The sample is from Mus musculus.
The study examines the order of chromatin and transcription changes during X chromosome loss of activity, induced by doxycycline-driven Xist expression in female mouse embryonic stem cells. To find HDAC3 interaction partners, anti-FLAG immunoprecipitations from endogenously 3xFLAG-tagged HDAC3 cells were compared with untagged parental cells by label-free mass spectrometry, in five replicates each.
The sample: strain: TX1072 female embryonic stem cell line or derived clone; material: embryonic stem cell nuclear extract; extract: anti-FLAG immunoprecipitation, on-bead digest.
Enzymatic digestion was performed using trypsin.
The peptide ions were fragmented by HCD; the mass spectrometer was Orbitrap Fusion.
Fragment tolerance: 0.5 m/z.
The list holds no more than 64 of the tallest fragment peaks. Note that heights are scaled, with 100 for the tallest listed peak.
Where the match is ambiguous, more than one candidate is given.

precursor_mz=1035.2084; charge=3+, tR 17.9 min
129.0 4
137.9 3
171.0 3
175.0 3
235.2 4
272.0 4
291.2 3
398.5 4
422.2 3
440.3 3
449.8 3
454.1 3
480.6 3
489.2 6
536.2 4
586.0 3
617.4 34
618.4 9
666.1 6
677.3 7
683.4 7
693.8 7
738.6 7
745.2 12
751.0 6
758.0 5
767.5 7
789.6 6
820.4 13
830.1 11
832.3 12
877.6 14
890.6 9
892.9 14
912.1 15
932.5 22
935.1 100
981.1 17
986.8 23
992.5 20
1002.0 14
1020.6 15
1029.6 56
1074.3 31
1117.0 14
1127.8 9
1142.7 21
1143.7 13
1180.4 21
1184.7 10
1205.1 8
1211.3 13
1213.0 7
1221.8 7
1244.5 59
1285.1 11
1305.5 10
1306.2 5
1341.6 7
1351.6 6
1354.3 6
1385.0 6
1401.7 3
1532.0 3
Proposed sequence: TSLPHFHHPETTRPDSNIYKKPPIYK (0.90)
Monoisotopic mass: 3102.6039 Da; Cleavages seen: 10 of 25; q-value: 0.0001; Organism: Mus musculus
Peak assignments: 129.0 -> y1-H2O+; 171.0 -> b2-H2O+; 536.2 -> b5+; 617.4 -> y5+; 618.4 -> y5+ isotope; 683.4 -> b6+; 745.2 -> y6+; 820.4 -> b7+; 830.1 -> b21+++; 877.6 -> b15++; 912.1 -> b16-H2O++; 932.5 -> b24+++; 935.1 -> y23+++; 986.8 -> b25+++; 1029.6 -> p-H2O+++; 1074.3 -> y18++; 1142.7 -> y19++; 1180.4 -> b20++; 1211.3 -> y20++; 1244.5 -> b21++; 1285.1 -> y21++; 1401.7 -> y23++